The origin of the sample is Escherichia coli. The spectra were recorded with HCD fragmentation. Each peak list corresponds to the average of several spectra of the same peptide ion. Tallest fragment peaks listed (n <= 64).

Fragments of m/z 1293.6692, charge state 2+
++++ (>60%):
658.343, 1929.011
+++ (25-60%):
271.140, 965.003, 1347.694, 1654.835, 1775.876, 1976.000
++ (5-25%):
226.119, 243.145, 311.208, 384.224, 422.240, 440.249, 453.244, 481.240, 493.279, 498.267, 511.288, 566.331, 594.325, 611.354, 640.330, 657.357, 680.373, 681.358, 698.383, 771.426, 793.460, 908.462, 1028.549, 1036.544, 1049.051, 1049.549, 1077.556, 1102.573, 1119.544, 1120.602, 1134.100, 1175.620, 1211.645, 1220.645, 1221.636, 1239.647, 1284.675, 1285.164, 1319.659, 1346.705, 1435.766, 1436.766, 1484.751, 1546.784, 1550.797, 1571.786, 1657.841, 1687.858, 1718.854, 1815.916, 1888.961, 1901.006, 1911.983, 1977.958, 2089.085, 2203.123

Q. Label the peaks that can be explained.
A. 658.343 (y7), 771.426 (y8 +L), 1036.544 (y10 +HQ), 1347.694 (y13 +PVD), 1484.751 (y14 +H), 1571.786 (y15 +S), 1718.854 (y16 +F), 1775.876 (y17 +G), 1888.961 (y18 +L), 1976.000 (y19 +S), 2089.085 (y20 +L), 2203.123 (y21 +N), 271.140 (b3 +GNV), 384.224 (b4 +I), 498.267 (b5 +N), 611.354 (b6 +L), 698.383 (b7 +S), 1239.647 (b12), 1435.766 (b14 +PV), 1550.797 (b15 +D), 1687.858 (b16 +H), 1815.916 (b17 +Q), 908.462 (b17++), 1929.011 (b18 +L), 965.003 (b18++), 1049.051 (b20++ +PA), 1077.556 (b21++ +G), 1134.100 (b22++ +I), 640.330 (y7-H2O), 481.240 (b5-NH3), 594.325 (b6-NH3), 680.373 (b7-H2O), 681.358 (b7-NH3), 793.460 (b8-H2O), 1221.636 (b12-H2O), 1911.983 (b18-NH3), 1175.620 (b23-H2O++), 243.145 (a3), 1211.645 (a12), 1901.006 (a18), 1284.675 (precursor-H2O++), 1285.164 (precursor-NH3++), 226.119 (internal PAG), 440.249 (internal PAGIT), 511.288 (internal PAGITA), 1049.549 (b20++ 13C), 1436.766 (b14 13C)

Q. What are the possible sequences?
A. {"GNVINLSLGFSHPVDHQLPAGITAE": "firm"}

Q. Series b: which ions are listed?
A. b3, b4, b5, b6, b7, b12, b14, b15, b16, b17, b18, b20, b21 and b22.

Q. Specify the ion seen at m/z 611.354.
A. The peak at m/z 611.354 is b6: the first 6 residues (GNVINL), charge 1+.